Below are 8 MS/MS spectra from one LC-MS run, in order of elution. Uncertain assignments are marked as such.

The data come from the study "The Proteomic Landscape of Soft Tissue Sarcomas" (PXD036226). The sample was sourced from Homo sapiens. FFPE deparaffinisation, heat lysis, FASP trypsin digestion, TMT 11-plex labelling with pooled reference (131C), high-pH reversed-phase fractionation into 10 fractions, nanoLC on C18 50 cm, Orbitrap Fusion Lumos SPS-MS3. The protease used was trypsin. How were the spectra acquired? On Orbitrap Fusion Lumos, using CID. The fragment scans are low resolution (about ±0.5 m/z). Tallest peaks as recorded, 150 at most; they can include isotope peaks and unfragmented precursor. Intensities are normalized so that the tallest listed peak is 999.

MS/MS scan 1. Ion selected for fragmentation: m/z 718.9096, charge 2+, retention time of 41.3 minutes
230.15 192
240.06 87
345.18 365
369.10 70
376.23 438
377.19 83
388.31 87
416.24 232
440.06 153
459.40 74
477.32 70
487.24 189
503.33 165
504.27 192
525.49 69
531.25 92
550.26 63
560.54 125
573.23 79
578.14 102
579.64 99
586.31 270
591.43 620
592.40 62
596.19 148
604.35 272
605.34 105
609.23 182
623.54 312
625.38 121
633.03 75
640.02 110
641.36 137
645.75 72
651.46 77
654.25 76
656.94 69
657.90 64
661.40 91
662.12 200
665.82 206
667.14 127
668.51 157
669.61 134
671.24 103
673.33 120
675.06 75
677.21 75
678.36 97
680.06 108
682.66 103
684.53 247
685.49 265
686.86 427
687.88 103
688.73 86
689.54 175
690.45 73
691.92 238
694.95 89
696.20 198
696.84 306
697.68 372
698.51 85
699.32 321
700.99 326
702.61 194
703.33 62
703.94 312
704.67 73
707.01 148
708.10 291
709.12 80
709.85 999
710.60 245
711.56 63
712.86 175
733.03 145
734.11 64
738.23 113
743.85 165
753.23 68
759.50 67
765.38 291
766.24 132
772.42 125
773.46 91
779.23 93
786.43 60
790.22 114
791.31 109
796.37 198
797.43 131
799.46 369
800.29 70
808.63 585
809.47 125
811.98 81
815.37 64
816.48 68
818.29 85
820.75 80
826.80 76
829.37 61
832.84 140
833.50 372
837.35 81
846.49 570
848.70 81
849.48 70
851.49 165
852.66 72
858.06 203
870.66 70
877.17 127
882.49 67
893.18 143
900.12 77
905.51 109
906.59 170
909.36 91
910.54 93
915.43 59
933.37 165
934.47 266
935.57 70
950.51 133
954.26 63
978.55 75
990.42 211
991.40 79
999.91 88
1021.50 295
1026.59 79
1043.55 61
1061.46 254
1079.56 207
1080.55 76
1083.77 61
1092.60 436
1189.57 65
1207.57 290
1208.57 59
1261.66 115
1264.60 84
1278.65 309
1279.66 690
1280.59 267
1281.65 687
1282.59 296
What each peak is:
ion	m/z
prec-H2O^2	709.85
y3	591.43
b6	846.49
y1	376.23
y8	1092.60
y5	833.50
b1	345.18
y7	1021.50
b4	604.35
b4-H2O	586.31
y6	934.47
b8	1061.46
b2	416.24
y2	504.27
b7	933.37
b3	503.33
b4 M+1	605.34
a2	388.31
y1 M+1	377.19
y6 M+1	935.57
y5-NH3	816.48
y4-NH3	703.33
y3 M+1	592.40
b6-NH3	829.37
b8-H2O	1043.55
b7-H2O	915.43
Interpretation: (tmt)-DASTLQ(deam)SQK(tmt)
Confidence: 0.99
Mods: a TMT 6/10/11-plex tag on the N-terminus, deamidation on Q6 and a TMT 6/10/11-plex tag on K9; Molecular formula: C55[13C]8H107N13[15N]2O22; Precursor mass error: +8.5 ppm; Neutral mass: 1435.805 Da; Order taken from the database: L5-Q6

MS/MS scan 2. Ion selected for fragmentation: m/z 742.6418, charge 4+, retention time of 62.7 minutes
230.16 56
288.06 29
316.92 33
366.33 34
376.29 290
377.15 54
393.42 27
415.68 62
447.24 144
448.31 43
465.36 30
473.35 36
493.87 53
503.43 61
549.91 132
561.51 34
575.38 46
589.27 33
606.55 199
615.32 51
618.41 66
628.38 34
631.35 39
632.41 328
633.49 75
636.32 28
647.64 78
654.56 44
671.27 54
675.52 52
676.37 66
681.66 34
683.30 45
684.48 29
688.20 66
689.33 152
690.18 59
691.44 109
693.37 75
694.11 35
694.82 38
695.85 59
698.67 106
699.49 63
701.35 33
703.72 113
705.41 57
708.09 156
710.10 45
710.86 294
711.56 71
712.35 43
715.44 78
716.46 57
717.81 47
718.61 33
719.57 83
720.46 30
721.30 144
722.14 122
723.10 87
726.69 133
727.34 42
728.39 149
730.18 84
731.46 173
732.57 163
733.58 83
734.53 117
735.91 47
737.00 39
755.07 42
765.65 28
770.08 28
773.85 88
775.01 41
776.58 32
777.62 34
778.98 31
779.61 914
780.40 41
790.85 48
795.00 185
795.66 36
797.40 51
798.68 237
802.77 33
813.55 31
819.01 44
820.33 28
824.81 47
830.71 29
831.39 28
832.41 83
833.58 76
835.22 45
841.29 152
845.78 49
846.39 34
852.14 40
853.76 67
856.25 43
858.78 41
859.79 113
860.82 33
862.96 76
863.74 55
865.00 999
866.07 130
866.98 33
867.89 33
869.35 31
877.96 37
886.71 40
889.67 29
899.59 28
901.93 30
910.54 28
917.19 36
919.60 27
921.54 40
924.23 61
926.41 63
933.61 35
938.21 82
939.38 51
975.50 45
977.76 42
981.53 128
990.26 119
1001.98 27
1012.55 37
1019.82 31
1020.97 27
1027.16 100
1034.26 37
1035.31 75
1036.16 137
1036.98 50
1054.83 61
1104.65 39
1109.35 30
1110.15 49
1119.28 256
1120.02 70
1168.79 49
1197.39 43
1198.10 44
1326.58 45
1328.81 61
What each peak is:
ion	m/z
y4	632.41
y1	376.29
b17^2	1119.28
b9^2	606.55
y5	731.46
y2	447.24
b8^2	549.91
b15^2	981.53
b13^2 or y6	859.79
y4 M+1	633.49
y1 M+1	377.15
y3	575.38
y2 M+1	448.31
Interpretation: (tmt)-TSRPENAIIYNNN(deam)EDFQVGQAK(tmt)
Confidence: 0.30
Next best: (tmt)-TSRPEN(deam)AIIYNNNEDFQVGQAK(tmt), probability 0.25; (tmt)-TSRPENAIIYNN(deam)NEDFQVGQAK(tmt), probability 0.20; (tmt)-TSRPENAIIYN(deam)NNEDFQVGQAK(tmt), probability 0.15
Too few site-determining ions to place the modification firmly.
Neutral mass: 2966.538 Da

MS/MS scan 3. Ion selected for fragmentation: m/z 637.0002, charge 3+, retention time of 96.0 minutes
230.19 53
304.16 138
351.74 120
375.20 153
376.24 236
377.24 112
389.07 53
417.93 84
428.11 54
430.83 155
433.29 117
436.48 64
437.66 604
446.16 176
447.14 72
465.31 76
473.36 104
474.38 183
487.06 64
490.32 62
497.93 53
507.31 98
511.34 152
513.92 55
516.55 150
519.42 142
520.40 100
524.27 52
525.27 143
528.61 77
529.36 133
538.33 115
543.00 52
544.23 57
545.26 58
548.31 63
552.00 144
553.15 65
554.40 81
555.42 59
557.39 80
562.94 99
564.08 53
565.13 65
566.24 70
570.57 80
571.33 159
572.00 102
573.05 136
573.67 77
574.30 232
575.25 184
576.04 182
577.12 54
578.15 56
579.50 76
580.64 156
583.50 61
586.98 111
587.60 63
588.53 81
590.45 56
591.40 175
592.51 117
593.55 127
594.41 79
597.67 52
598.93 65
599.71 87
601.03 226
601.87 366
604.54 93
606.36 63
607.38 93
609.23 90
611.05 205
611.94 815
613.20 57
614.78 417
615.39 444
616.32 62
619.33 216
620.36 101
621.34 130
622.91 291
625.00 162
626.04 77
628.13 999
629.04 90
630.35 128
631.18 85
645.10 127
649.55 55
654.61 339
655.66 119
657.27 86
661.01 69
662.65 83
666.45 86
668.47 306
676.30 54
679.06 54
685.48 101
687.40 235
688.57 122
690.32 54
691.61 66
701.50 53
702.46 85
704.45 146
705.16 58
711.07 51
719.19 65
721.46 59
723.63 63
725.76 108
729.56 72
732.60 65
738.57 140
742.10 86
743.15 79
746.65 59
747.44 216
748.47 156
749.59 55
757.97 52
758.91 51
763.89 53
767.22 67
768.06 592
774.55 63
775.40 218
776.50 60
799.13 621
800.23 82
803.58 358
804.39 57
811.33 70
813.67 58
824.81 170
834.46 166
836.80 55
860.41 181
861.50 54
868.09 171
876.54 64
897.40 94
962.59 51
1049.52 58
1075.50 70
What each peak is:
ion	m/z
b8^2	611.94
b11^2	768.06
b12^2	803.58
b9^2	668.47
y6	687.40
y5	574.30
b3	619.33
b4	747.44
b5	860.41
y4	446.16
b13^2	868.09
y7	834.46
y3	375.20
y9^2	525.27
y2	304.16
y6 M+1	688.57
b7^2	538.33
b3 M+1	620.36
y7^2	417.93
y4 M+1	447.14
b7	1075.50
b2	490.32
y9	1049.52
b5 M+1	861.50
y8	962.59
Interpretation: (tmt)-Q(deam)MEQISQFLQAAER
Confidence: 0.95
Mods: a TMT 6/10/11-plex tag on the N-terminus and deamidation on Q1; Molecular formula: C79[13C]4H134N21[15N]O27S; Precursor mass error: +9.1 ppm; Neutral mass: 1907.979 Da; Order taken from the database: Q1-M2

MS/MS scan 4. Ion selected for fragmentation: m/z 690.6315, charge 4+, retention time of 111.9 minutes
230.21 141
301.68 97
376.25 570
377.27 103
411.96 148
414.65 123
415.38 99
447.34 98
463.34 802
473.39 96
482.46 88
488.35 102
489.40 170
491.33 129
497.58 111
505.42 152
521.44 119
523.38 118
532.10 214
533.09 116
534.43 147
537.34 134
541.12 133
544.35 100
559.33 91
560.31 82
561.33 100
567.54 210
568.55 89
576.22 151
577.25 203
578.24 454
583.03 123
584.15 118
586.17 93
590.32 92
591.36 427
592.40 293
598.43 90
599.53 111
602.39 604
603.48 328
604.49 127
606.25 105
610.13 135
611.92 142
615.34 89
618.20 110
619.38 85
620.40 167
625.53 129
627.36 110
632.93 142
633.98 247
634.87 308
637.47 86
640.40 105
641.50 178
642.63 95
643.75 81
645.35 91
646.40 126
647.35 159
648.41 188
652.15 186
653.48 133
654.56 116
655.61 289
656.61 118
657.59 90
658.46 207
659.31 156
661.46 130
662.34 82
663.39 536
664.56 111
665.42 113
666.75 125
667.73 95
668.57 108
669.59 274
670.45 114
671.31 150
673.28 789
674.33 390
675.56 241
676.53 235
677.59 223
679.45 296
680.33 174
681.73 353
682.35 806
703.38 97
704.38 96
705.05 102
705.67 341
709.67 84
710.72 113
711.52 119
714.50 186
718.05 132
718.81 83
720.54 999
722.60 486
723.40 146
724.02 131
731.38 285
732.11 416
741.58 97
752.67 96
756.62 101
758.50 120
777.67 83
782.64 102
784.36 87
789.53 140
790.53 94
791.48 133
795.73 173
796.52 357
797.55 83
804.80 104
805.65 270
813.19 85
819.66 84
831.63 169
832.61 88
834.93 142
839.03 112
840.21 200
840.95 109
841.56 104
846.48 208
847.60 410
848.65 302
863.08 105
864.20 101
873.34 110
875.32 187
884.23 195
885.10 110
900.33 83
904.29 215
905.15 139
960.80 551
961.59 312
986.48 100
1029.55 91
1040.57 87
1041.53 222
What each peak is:
ion	m/z
y3	602.39
y1	376.25
b15^2	960.80
b3	591.36
b13^2	847.60
b6	846.48
y2	505.42
b5	789.53
y1 M+1	377.27
y4	703.38
Interpretation: (tmt)-VYVPTGFSAFPFELLHTPEK(tmt) and a sodium ion in place of a proton (+21.982 Da), position not fixed by the fragments
Confidence: 0.90
Neutral mass: 2758.497 Da

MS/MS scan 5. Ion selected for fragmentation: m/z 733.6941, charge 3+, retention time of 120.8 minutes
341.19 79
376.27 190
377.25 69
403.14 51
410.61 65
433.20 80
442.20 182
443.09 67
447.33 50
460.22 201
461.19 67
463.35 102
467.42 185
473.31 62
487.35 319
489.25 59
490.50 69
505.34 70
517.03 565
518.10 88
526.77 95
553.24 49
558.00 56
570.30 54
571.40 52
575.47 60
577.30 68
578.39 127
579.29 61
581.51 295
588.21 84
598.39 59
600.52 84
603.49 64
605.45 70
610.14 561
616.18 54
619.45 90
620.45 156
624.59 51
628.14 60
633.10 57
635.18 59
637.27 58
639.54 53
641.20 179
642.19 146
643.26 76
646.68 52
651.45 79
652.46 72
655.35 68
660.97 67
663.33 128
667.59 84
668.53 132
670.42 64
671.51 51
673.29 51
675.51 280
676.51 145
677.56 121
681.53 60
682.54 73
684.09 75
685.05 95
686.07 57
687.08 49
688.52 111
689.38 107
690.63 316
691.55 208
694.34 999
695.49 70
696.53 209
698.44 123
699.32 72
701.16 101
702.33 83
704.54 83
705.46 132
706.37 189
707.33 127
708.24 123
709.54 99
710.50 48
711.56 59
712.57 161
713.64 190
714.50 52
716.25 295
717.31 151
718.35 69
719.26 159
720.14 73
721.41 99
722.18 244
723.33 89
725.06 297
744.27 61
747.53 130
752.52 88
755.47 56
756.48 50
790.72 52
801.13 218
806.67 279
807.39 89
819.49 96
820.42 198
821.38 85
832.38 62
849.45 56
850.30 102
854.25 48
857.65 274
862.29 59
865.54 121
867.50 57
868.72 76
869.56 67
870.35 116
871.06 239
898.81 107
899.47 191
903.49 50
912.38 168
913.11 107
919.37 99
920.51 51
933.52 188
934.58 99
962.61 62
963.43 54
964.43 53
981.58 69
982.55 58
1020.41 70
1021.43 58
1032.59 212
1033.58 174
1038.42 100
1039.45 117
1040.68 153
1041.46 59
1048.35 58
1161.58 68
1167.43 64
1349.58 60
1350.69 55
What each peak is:
ion	m/z
b7^2	517.03
b9^2	610.14
b10^2	675.51
b12^2	806.67
b7	1032.59
y5	460.22
b5	820.42
b6	933.52
y5-H2O	442.20
b7 M+1	1033.58
b4	705.46
b13^2	870.35
y8	850.30
y10	1038.42
b6 M+1	934.58
b5 M+1	821.38
y6	588.21
b3	577.30
b8	1161.58
y5-H2O M+1	443.09
y5 M+1	461.19
y11	1167.43
b10	1349.58
b10 M+1	1350.69
y4	403.14
Interpretation: (tmt)-AYLQDLVEGMDFQGPGE(me)S
Confidence: 0.35
Neutral mass: 2198.060 Da

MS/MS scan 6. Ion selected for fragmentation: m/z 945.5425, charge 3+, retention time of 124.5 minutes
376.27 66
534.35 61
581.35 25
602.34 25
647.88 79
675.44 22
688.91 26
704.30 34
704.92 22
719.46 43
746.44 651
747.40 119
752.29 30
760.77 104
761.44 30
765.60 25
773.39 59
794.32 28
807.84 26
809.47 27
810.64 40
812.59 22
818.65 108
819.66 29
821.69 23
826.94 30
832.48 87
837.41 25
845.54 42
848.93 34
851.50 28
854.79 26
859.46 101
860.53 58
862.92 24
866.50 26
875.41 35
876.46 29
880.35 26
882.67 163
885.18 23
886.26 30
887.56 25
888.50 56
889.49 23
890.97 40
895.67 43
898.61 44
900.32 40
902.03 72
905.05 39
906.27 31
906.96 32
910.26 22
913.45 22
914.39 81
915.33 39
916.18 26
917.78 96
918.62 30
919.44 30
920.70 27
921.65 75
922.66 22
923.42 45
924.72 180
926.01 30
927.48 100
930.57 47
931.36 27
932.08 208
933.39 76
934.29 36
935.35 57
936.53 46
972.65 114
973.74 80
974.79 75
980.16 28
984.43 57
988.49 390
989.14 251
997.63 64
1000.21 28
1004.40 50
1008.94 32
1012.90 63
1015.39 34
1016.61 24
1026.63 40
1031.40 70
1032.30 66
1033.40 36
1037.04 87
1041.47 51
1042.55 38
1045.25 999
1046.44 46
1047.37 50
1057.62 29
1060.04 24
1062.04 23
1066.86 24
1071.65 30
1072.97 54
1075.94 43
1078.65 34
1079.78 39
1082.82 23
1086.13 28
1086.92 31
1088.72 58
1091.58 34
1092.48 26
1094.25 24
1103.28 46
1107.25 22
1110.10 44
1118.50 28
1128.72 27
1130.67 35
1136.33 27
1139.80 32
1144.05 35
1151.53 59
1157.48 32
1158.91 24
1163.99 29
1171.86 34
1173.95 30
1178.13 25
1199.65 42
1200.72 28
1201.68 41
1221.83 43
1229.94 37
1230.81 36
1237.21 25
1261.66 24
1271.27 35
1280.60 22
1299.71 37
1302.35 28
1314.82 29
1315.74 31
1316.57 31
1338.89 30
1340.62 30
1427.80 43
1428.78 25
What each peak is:
ion	m/z
b17^2	1045.25
y5	746.44
b16^2	988.49
b15^2	932.08
b14^2	882.67
y5 M+1	747.40
y7	972.65
b13^2	818.65
y6	859.46
b7-H2O	927.48
y7 M+1	973.74
y1	376.27
y3	534.35
b5	773.39
y6 M+1	860.53
b6	888.50
y11	1427.80
y9	1199.65
y8	1071.65
y10	1314.82
y9 M+1	1200.72
y11 M+1	1428.78
b6 M+1	889.49
Interpretation: (tmt)-DIVTN(deam)N(deam)GVIHLIDQVLIPDSAK(tmt)
Confidence: 0.90
Mods: a TMT 6/10/11-plex tag on the N-terminus, deamidation on N5, deamidation on N6 and a TMT 6/10/11-plex tag on K22; Molecular formula: C121[13C]8H214N28[15N]2O40; Precursor mass error: +7.5 ppm; Neutral mass: 2833.606 Da; Order taken from the database: D1-N5, G7-L11, P18-D19, S20-A21

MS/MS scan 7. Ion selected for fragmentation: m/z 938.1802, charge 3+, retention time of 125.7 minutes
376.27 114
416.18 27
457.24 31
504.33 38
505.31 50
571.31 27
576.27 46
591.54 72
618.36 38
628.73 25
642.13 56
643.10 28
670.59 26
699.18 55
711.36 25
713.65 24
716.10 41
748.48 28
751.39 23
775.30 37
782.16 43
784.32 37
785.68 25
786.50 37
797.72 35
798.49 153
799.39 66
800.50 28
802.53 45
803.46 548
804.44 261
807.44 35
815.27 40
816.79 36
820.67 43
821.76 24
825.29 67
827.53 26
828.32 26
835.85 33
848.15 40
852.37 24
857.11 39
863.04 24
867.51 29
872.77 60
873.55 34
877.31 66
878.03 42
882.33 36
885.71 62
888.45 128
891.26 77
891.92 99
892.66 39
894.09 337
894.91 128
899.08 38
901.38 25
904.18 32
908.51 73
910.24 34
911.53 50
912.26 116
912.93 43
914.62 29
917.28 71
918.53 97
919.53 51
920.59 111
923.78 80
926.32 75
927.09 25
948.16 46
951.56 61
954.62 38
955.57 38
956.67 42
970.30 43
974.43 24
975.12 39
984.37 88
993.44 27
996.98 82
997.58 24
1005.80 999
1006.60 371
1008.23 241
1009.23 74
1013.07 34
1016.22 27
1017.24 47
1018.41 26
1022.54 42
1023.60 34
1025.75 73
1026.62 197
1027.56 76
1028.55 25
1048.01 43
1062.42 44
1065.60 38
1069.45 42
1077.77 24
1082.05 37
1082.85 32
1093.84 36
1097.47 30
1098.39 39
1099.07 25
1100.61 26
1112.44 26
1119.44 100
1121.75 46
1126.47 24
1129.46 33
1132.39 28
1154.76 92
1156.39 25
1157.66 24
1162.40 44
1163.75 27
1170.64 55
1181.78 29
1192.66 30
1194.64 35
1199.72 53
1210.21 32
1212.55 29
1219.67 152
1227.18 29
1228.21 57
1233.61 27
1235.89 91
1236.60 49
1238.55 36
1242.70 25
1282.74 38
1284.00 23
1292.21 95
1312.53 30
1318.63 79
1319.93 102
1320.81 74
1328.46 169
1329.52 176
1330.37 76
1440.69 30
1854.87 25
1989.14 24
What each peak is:
ion	m/z
b15^2	1005.80
y5	803.46
y13^2	894.09
y5 M+1	804.44
y15^2	1008.23
b7	1026.62
b5	798.49
y1	376.27
b17^2	1119.44
b18^2	1154.76
y19^2	1235.89
b15-H2O^2 or b15-NH3^2	996.98
b9	1318.63
b7 M+1	1027.56
b5 M+1	799.39
y2	505.31
b6	911.53
y3	576.27
b2	457.24
y8	1181.78
Interpretation: (tmt)-LNLLDLDYELAEQLDNIAEK(tmt) and a sodium ion in place of a proton (+21.982 Da), position not fixed by the fragments
Confidence: 0.90
Neutral mass: 2811.519 Da

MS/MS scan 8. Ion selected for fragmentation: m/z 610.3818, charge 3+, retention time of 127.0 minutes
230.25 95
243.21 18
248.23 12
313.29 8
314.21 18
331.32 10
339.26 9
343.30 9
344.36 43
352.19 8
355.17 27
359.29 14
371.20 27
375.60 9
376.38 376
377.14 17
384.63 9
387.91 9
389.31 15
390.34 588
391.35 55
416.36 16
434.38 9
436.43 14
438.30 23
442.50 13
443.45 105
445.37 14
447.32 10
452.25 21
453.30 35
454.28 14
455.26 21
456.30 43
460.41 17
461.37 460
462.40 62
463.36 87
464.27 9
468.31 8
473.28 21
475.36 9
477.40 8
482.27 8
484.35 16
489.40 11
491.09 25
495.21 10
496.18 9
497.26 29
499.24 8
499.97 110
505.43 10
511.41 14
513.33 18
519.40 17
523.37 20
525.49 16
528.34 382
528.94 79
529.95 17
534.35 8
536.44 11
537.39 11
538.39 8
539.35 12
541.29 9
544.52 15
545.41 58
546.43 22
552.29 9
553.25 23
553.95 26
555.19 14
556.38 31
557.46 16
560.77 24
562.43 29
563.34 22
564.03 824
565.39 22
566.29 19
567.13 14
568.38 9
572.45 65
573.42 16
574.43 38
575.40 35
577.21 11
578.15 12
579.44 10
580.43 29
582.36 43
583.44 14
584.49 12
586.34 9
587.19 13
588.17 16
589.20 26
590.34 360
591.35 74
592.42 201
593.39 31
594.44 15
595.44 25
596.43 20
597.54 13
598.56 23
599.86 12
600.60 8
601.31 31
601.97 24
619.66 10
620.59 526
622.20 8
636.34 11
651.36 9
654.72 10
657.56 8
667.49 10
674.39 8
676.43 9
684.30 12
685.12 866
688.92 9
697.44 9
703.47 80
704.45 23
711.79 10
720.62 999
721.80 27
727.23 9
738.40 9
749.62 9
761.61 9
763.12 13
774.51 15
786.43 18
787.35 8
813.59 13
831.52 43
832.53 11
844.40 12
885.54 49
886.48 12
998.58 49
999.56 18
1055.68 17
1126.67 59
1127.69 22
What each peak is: none made
Interpretation: unassigned
Neutral mass: 1828.124 Da